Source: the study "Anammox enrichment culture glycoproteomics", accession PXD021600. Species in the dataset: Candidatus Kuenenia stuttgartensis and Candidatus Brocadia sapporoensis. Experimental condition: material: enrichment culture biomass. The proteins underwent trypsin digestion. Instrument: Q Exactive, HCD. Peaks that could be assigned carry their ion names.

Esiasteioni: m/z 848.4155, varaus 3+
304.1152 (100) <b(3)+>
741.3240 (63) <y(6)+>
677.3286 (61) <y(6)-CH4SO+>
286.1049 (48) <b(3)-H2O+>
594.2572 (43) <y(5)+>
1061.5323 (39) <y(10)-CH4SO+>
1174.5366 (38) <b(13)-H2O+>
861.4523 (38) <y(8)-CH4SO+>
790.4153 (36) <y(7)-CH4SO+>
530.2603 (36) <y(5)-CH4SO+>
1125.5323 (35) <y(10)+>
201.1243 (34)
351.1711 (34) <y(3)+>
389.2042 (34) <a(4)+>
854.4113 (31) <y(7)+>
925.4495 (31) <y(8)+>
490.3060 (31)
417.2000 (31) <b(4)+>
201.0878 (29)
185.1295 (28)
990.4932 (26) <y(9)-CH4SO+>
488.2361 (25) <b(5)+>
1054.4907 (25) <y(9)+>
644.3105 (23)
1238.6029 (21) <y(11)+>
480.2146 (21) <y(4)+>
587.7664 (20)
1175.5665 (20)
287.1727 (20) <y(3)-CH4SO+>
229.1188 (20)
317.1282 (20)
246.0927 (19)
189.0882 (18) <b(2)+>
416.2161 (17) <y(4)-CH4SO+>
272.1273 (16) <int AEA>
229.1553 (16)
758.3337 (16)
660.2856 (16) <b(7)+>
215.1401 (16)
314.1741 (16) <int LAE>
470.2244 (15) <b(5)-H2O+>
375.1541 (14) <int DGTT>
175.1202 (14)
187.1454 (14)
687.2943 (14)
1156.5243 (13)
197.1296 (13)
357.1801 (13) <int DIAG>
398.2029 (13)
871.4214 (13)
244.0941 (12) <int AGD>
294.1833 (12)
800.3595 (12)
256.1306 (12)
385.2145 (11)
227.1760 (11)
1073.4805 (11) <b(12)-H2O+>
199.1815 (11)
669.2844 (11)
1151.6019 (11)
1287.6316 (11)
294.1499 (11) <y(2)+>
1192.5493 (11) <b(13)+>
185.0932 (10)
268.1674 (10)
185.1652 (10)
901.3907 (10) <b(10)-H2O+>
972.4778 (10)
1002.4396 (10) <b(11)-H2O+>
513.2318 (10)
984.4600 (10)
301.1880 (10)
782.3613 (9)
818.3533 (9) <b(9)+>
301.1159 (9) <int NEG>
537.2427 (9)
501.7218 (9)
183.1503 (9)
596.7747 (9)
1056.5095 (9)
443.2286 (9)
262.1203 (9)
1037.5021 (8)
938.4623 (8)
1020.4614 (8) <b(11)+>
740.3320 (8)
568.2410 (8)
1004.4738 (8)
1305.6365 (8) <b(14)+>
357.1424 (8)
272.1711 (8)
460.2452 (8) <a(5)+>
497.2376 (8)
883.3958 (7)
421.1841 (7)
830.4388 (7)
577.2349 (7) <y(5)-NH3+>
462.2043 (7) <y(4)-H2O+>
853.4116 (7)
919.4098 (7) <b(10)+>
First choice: TSDIAGDGTTTATILAEAIFNEGM[+15.9949]K (confidence 0.99)
Modifications: oxidation on M24
Formula: C107H175N27O42S
Cleavages seen: 19 of 24
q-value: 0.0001
Organism: Kuenenia stuttgartiensis